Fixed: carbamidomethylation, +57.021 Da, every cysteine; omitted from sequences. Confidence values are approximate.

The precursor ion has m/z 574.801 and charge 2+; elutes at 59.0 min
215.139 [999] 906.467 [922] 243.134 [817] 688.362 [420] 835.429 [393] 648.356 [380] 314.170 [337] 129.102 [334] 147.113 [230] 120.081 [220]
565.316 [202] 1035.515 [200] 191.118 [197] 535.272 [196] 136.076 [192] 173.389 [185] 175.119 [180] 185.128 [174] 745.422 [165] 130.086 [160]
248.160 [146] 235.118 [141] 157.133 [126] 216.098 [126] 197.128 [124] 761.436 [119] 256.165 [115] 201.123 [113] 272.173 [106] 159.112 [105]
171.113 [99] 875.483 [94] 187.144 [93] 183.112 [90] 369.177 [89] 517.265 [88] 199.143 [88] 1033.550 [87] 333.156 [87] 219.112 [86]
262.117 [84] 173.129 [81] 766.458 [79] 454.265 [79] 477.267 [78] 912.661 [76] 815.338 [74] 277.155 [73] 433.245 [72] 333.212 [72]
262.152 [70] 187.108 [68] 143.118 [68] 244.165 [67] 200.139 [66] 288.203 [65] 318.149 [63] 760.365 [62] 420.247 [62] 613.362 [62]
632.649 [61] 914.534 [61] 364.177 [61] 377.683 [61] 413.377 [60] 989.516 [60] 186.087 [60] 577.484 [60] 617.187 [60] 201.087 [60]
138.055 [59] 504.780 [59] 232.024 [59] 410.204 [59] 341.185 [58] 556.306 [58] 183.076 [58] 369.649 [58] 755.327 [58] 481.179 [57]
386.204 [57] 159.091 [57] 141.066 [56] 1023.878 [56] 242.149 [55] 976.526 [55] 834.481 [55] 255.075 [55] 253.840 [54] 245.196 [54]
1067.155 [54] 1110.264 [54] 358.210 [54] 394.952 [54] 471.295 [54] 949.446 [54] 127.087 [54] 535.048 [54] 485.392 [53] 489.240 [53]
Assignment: LEAFNPGSSVK
ID confidence: 99%
Mods: none; Molecular formula: C51H81N13O17; Calculated monoisotopic mass: 1147.5873 Da; Matched intensity: 42%; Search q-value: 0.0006; Order not fixed by the main ion series: N5-P6, S9-V10
Annotation: {"120.08": "Imm-F", "129.10": "y1-H2O", "130.09": "y1-NH3", "147.11": "y1", "215.14": "a2", "243.13": "b2", "314.17": "b3", "333.16": "int AFN", "333.21": "y3", "420.25": "y4", "477.27": "y5", "556.31": "y6-H2O", "688.36": "y7", "835.43": "y8", "906.47": "y9", "1035.52": "y10"}
Probably co-isolated: LGTNIITGETK [z=2] - b2 171.11, y2 248.16, b4 386.20, y5 535.27, y6 648.36, y7 761.44, y8 875.48, y9 976.53, y10 1033.55

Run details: Experimental condition: organism: human gut microbiota; material: fecal microbes (stool). The peptides result from digestion with trypsin. The fragmentation method was HCD, and the measurements were made on Orbitrap Fusion.